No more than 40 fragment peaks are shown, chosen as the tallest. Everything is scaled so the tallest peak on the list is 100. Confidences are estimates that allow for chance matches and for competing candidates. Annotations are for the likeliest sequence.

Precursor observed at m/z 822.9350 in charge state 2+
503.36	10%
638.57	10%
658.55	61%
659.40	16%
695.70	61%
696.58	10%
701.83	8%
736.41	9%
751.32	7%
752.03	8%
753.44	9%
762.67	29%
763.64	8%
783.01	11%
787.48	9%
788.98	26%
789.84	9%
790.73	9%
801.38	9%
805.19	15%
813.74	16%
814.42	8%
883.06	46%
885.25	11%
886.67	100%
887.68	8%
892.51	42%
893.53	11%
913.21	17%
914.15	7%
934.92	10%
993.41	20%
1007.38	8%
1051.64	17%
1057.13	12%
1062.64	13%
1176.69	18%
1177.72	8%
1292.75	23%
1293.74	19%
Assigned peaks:
892.51,y9
1062.64,y11
1176.69,y12
753.44,b8
736.41,b8-NH3
503.36,y5-H2O or y10++
893.53,y9 13C
1177.72,y12 13C
Matches: {"VNAALNGIGNAEFVAGK": 0.90}
Elemental formula: C72H117N21O23 | Precursor error: -4.7 ppm | Bonds covered: 3 of 16 | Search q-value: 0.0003 | From protein: RRM domain-containing protein (CHLRE_02g101950v5, A0A2K3E2C0) | Species: Chlamydomonas reinhardtii | Measured neutral mass: 1643.855 Da

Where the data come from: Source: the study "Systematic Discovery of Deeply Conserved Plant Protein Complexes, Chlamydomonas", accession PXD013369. In terms of species, the sample is from Chlamydomonas reinhardtii. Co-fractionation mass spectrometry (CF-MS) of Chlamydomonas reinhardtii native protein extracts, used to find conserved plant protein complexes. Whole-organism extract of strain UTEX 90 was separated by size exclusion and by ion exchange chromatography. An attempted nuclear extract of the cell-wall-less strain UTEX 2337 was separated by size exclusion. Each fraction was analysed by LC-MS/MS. Conditions of this sample: run type: fraction series; strain: UTEX 2337 (cell wall-less); material: whole cells; extract: nuclear extract (CelLytic PN kit); method: size exclusion fractionation (BioSep-SEC-s4000), Orbitrap Fusion; fraction: 34. Proteins were cut into peptides with trypsin. The fragment scans are low resolution (about ±0.5 m/z).